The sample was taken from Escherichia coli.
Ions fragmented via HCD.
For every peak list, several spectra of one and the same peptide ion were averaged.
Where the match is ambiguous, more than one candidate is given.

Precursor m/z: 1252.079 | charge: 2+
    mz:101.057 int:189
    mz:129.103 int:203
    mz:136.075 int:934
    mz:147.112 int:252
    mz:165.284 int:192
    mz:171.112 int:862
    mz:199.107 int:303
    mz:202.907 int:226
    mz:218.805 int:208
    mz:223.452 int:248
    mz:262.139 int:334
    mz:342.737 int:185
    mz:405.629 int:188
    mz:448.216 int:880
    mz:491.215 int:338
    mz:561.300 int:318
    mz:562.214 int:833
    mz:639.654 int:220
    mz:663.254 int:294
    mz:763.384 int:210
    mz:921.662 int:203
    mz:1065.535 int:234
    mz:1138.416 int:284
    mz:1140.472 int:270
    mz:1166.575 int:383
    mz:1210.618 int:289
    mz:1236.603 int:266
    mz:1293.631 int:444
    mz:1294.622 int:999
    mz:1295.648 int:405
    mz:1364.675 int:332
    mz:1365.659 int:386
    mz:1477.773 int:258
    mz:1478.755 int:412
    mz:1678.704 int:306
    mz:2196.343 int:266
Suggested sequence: TPYEGDESFLAGATEATTTLWDK
Posterior probability: 0.99
Elemental formula: C111H163N25O41
Protein: Formate acetyltransferase 1 (pflB, P09373)
Location: 35-57
Taxon: Escherichia coli
Peak identities: 129.103 -> y1-H2O; 136.075 -> immonium Y; 147.112 -> y1; 171.112 -> a2; 199.107 -> b2; 262.139 -> y2; 448.216 -> y3; 491.215 -> b4; 561.300 -> y4; 562.214 -> internal PYEGD; 663.254 -> b6; 763.384 -> y6; 1236.603 -> y11; 1293.631 -> y12; 1364.675 -> y13; 1365.659 -> y13 isotope; 1477.773 -> y14; 1478.755 -> y14 isotope